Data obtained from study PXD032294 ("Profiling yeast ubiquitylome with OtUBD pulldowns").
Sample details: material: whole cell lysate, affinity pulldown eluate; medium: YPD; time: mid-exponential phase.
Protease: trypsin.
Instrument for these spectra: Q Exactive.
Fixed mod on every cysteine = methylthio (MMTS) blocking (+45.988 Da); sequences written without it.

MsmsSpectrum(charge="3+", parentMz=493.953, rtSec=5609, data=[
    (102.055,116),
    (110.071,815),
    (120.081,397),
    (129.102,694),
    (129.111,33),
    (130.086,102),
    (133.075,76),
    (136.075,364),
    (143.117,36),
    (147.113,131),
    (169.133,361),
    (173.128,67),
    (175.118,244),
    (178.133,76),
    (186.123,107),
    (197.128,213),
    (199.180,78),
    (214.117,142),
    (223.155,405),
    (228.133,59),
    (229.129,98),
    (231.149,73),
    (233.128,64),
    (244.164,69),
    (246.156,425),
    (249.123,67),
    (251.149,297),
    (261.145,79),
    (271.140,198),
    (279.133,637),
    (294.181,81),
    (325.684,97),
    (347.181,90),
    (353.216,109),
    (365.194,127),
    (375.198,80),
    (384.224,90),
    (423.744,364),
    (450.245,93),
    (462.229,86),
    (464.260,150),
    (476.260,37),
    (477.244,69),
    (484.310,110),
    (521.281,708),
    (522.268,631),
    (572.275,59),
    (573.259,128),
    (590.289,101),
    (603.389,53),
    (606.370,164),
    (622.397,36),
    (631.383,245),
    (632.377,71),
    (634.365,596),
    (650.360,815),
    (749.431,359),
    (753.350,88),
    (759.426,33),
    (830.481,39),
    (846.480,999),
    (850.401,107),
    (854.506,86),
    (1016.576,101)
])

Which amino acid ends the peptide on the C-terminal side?
Arginine, symbol R.

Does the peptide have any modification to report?
No modifications to list.

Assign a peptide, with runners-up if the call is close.
HINVGIPVKFEAR - secure, 99%

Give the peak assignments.
175.118 = y1 +R, 246.156 = y2 +A, 375.198 = y3 +E, 522.268 = y4 +F, 650.360 = y5 +K, 325.684 = y5^2, 749.431 = y6 +V, 846.480 = y7 +P, 423.744 = y7^2, 1016.576 = y9 +GI, 251.149 = b2 +HI, 365.194 = b3 +N, 464.260 = b4 +V, 521.281 = b5 +G, 261.145 = b5^2, 634.365 = b6 +I, 830.481 = b8 +PV, 229.129 = y2-17, 347.181 = b3-18, 223.155 = a2, 606.370 = a6, 169.133 = int. PV-28, 186.123 = int. NV-28, 197.128 = int. PV, 214.117 = int. NV, 228.133 = int. IN, 271.140 = int. NVG, 384.224 = int. INVG, 102.055 = E immonium, 110.071 = H immonium, 120.081 = F immonium

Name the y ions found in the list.
y1, y2, y3, y4, y5, y6, y7 and y9.

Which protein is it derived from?
5'-3' exoribonuclease 1 (XRN1, P22147), residues 1014 to 1026.

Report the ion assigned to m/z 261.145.
The peak at m/z 261.145 is assigned to b5^2, which represents the first 5 residues (HINVG), charge 2+.

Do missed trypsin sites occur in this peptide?
Count: 1. Location: after K9.